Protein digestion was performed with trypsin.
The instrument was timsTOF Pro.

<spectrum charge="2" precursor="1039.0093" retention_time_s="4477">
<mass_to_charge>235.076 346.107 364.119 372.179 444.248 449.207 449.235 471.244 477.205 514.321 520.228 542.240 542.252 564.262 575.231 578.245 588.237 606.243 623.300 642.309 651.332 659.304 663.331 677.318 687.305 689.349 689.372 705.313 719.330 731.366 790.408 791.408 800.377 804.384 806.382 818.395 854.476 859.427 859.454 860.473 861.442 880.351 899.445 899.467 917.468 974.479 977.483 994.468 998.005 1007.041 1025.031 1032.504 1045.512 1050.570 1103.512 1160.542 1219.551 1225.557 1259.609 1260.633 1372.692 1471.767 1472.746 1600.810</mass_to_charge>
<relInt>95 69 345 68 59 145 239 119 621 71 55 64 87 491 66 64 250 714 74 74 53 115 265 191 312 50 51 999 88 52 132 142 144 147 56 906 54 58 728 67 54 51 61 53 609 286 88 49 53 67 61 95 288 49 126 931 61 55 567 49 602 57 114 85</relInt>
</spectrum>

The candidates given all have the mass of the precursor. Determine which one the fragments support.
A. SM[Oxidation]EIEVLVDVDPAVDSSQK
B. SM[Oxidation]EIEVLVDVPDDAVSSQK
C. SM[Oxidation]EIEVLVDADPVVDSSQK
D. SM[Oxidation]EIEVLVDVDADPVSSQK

C = SM[Oxidation]EIEVLVDADPVVDSSQK. Matched b and y fragment ions: 17 for A, 15 for B, 20 for C and 15 for D.

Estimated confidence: 99%
Fragment annotation: b6 at 705.313, y11 at 1160.542, b7 at 818.395, y8 at 859.454, b5 at 606.243, b4 at 477.205, b8 at 917.468, y13 at 1372.692, y12 at 1259.609, y5 at 564.262, b3 at 364.119, b6-H2O at 687.305, y10 at 1045.512, y9 at 974.479, y6 at 663.331, b5-H2O at 588.237, y4 at 449.235, a6 at 677.318, a4 at 449.207, b7-H2O at 800.377, b10 at 1103.512, internal EIEV at 471.244, b2 at 235.076, b9 at 1032.504, y15 at 1600.810, b3-H2O at 346.107, internal EIE at 372.179, b8-H2O at 899.445, y14 at 1471.767